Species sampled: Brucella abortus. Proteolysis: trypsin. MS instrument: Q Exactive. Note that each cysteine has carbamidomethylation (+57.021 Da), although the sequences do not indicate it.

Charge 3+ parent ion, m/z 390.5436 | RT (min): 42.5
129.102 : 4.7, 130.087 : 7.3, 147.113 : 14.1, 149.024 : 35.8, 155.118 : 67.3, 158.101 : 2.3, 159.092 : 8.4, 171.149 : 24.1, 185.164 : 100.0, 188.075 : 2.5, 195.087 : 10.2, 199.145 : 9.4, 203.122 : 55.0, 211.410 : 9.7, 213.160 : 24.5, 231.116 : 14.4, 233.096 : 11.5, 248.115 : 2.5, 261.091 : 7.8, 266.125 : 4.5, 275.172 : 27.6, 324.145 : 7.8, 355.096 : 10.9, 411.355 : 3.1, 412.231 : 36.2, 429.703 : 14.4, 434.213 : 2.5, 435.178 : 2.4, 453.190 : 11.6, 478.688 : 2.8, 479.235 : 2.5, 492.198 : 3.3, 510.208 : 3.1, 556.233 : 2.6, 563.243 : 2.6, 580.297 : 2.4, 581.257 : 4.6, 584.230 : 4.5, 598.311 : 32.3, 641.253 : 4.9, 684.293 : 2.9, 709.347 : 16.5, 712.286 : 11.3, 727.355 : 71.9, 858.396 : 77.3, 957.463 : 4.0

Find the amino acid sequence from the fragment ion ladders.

Precursor at m/z 390.5436 and 3+, hence neutral mass 1168.609 Da.

y series, reading in from the C-terminus, initial value water plus a proton (19.018):
y1 147.113: +128.095 = K
y(n) 275.172: +128.059 = a gap consistent with Q, or A + G
y(n) 412.231: +137.059 = H
y(n) 598.311: +186.080 = W
y(n) 727.355: +129.044 = E
y(n) 858.396: +131.041 = M
y(n) 957.463: +99.067 = V
Final y -> MH+: 212.15 = a gap consistent with L/I + V

Together the steps give <gap 212.15>VMEWH<gap 128.059>K, with each open stretch written as its mass.

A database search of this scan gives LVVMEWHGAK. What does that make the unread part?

The gap of 212.15 is LV, calculated 212.152.
The gap of 128.059 is GA, calculated 128.059.
Calculated mass 1168.606 Da; observed 1168.609 Da.

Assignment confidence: very strong
Identified fragments: y1-H2O = 129.102; y1-NH3 = 130.087; y1 = 147.113; imm. W = 159.092; int(VV-CO) = 171.149; a2 = 185.164; int(HG) = 195.087; int(VV) = 199.145; int(VM-CO) = 203.122; b2 = 213.160; int(VM) = 231.116; int(ME-CO) = 233.096; int(ME) = 261.091; int(HGA) = 266.125; y3 = 275.172; int(WH) = 324.145; y4 = 412.231; y7 2+ = 429.703; int(EWH-H2O) = 435.178; int(EWH) = 453.190; y8 2+ = 479.235; int(EWHG) = 510.208; int(MEWH) = 584.230; y5 = 598.311; y6-H2O = 709.347; y6 = 727.355; y7 = 858.396; y8 = 957.463